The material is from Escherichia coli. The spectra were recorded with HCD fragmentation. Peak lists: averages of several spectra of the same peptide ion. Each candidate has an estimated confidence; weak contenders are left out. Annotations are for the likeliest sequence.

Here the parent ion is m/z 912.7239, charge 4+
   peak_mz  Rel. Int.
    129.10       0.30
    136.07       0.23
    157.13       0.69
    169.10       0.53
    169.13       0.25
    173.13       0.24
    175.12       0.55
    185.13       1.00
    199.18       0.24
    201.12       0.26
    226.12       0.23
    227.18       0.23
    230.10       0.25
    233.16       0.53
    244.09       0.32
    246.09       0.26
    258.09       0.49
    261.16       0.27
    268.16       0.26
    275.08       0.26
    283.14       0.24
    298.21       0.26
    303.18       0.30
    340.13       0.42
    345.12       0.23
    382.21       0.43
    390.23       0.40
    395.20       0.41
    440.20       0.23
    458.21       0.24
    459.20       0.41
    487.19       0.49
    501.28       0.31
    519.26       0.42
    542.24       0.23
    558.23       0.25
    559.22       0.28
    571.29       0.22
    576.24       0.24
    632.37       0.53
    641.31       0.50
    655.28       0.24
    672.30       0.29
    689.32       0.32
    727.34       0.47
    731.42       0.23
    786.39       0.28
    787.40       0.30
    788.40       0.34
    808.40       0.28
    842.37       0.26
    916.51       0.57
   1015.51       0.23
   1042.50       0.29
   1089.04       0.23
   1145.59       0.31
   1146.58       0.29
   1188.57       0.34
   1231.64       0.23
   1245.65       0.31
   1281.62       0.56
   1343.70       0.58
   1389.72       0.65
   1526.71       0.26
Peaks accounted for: 390.23 is y4 | 519.26 is y5 | 632.37 is y6 | 731.42 is y7 | 916.51 is y9 | 1231.64 is y12 | 1389.72 is y14 | 1015.51 is y20^2 | 129.10 is y1-H2O | 201.12 is y2-NH3 | 501.28 is y5-H2O
Possible identities:
1. QKVFQVAKEN(+0.98)NFALPAVNC(+57.02)VGTDSINAVLETAAK	speculative, 25%
2. QKVFQVAKENN(+0.98)FALPAVNC(+57.02)VGTDSINAVLETAAK	speculative, 25%
3. QKVFQVAKENNFALPAVN(+0.98)C(+57.02)VGTDSINAVLETAAK	speculative, 5%